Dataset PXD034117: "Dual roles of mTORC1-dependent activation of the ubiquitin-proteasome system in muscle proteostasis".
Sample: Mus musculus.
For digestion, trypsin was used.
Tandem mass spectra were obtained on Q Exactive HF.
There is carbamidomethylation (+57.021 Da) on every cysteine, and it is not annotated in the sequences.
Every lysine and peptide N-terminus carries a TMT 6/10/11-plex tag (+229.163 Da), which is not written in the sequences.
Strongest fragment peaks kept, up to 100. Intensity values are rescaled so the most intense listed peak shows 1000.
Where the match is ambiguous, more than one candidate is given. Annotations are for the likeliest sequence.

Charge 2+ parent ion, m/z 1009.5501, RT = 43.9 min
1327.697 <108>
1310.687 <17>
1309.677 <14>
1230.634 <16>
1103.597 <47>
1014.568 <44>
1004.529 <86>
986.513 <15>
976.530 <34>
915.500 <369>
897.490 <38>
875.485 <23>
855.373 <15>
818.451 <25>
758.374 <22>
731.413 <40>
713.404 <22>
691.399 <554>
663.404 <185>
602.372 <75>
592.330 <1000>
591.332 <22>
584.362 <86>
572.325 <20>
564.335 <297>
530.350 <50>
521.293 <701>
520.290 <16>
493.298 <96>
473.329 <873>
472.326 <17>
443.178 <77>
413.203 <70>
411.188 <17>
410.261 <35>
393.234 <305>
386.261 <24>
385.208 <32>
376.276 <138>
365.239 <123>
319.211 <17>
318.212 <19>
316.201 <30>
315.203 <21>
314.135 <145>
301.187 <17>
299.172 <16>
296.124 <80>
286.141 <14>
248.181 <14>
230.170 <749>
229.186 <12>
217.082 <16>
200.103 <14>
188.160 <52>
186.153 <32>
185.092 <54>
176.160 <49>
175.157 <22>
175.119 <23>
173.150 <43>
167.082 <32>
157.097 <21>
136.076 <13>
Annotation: 376.28 -> y1 | 473.33 -> y2 | 602.37 -> y3 | 731.41 -> y4 | 818.45 -> y5 | 915.50 -> y6 | 1014.57 -> y7 | 1230.63 -> y9 | 1327.70 -> y10 | 393.23 -> b1 | 521.29 -> b2 | 592.33 -> b3 | 691.40 -> b4 | 875.49 -> b6 | 1004.53 -> b7 | 1103.60 -> b8 | 584.36 -> y3-H2O | 713.40 -> y4-H2O | 897.49 -> y6-H2O | 1309.68 -> y10-H2O | 986.51 -> b7-H2O | 365.24 -> a1 | 493.30 -> a2 | 564.34 -> a3 | 663.40 -> a4 | 976.53 -> a7 | 157.10 -> PS-CO internal | 167.08 -> PS-H2O internal | 185.09 -> PS internal | 200.10 -> QA internal | 217.08 -> SE internal | 296.12 -> PSE-H2O internal | 299.17 -> QAV internal | 314.14 -> PSE internal | 413.20 -> VPSE internal | 443.18 -> PSEE internal | 136.08 -> Y immonium | 230.17 -> tag ion | 1310.69 -> y10-H2O M+1
Possible sequences: {"YQAVPSEVPSEEPK": "almost certain, 99%"}
PTMs: only the fixed ones
Intensity explained: 91%
Bond coverage: 13 of 13
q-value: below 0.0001
Protein: Eukaryotic translation initiation factor 2A (Eif2a, Q8BJW6)
Residues the ladder does not order: none